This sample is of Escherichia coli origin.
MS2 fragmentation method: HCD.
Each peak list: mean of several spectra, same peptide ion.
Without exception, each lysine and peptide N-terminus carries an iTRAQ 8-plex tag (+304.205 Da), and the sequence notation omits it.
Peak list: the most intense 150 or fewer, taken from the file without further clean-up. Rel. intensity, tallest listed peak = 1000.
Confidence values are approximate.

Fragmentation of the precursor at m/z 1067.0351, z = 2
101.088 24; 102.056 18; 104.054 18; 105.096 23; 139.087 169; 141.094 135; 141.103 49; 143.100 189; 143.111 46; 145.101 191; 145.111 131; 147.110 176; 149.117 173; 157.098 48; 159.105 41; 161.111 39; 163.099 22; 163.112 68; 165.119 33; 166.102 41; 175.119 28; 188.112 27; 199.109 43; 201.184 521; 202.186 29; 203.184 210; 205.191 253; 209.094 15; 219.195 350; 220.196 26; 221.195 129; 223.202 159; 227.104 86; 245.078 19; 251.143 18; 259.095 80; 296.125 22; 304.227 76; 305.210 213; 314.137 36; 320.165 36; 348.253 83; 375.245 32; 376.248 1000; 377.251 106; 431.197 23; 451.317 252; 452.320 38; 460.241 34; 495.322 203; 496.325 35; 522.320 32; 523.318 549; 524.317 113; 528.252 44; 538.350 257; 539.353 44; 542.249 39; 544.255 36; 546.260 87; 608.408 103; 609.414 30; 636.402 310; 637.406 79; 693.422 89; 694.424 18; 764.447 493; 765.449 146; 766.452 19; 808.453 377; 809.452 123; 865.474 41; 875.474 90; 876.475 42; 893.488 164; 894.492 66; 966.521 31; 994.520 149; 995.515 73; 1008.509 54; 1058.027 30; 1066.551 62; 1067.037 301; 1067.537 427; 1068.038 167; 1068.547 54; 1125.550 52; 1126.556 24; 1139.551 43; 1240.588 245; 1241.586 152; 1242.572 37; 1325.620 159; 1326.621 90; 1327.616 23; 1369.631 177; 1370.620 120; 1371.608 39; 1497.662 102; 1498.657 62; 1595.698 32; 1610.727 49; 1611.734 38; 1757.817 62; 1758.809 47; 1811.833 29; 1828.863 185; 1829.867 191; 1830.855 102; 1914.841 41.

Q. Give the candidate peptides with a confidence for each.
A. AFLGDGEMDEPESK (near certain, 99%)

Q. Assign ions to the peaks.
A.
| m/z | ion |
|---|---|
| 376.248 | b1 |
| 523.318 | b2 |
| 764.447 | y4 |
| 1067.537 | precursor++ iso1 |
| 808.453 | b5 |
| 636.402 | b3 |
| 1067.037 | precursor++ |
| 538.350 | y2 |
| 451.317 | y1 |
| 1240.588 | b9 |
| 305.210 | intact tag |
| 495.322 | a2 |
| 1369.631 | b10 |
| 1068.038 | precursor++ iso2 |
| 893.488 | y5 |
| 1325.620 | y9 |
| 1241.586 | b9 iso1 |
| 994.520 | b7 |
| 765.449 | y4 iso1 |
| 809.452 | b5 iso1 |
| 1370.620 | b10 iso1 |
| 524.317 | b2 iso1 |
| 377.251 | b1 iso1 |
| 608.408 | a3 |
| 1497.662 | y11 |
| 875.474 | y5-H2O |
| 1326.621 | y9 iso1 |
| 693.422 | b4 |
| 227.104 | internal EP |
| 348.253 | a1 |
| 637.406 | b3 iso1 |
| 995.515 | b7 iso1 |
| 894.492 | y5 iso1 |
| 1498.657 | y11 iso1 |
| 1757.817 | y13 |
| 1068.547 | precursor++ iso3 |
| 1008.509 | y6 |
| 1125.550 | b8 |
| 1610.727 | y12 |
| 1758.809 | y13 iso1 |
| 539.353 | y2 iso1 |
| 1139.551 | y7 |
| 199.109 | internal EP-CO |
| 876.475 | y5-H2O iso1 |
| 865.474 | b6 |
| 1371.608 | b10 iso2 |
| 1611.734 | y12 iso1 |
| 452.320 | y1 iso1 |
| 1242.572 | b9 iso2 |
| 314.137 | internal PES |
| 496.325 | a2 iso1 |
| 1595.698 | b12 |
| 966.521 | a7 |
| 1058.027 | precursor-H2O++ |
| 609.414 | a3 iso1 |
| 1126.556 | b8 iso1 |
| 1327.616 | y9 iso2 |
| 296.125 | internal PES-H2O |
| 245.078 | internal DE |
| 766.452 | y4 iso2 |
| 694.424 | b4 iso1 |
| 102.056 | imm E |
| 104.054 | imm M |
| 209.094 | internal EP-H2O |

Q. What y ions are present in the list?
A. y1, y2, y4, y5, y6, y7, y9, y11, y12 and y13.